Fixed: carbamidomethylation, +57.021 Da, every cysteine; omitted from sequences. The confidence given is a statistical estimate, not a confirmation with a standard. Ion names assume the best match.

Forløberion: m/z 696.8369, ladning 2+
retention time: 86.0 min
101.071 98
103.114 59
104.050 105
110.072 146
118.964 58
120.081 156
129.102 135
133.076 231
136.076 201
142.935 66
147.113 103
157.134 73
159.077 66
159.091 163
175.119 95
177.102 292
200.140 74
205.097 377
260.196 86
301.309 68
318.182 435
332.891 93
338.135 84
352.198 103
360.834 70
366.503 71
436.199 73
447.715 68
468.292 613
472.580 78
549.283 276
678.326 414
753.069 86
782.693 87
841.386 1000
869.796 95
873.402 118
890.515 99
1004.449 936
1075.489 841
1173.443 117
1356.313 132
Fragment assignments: 120.081 is immonium F, 136.076 is immonium Y, 175.119 is y1, 177.102 is a2, 205.097 is b2, 318.182 is b3, 436.199 is y3, 549.283 is y4, 678.326 is y5, 841.386 is y6, 1004.449 is y7, 1075.489 is y8
Candidates: {"GFLAYYEICTR": "99%"}
Modifications: only the fixed ones | Formula: C64H93N15O18S | Backbone bonds with an ion: 8 of 10 | Protein: chitinase (LOC408874, A0A7M7MKK8) | Location: 4263-4273 | Taxon: Apis mellifera | Observed mass: 1391.659 Da | Residues the ladder does not order: G1-F2, C9-T10

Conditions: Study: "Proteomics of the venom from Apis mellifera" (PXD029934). The sample was taken from Apis mellifera. Recorded for this sample: material: crude venom. Peptides were produced with trypsin as the protease. Measured on Q Exactive HF-X.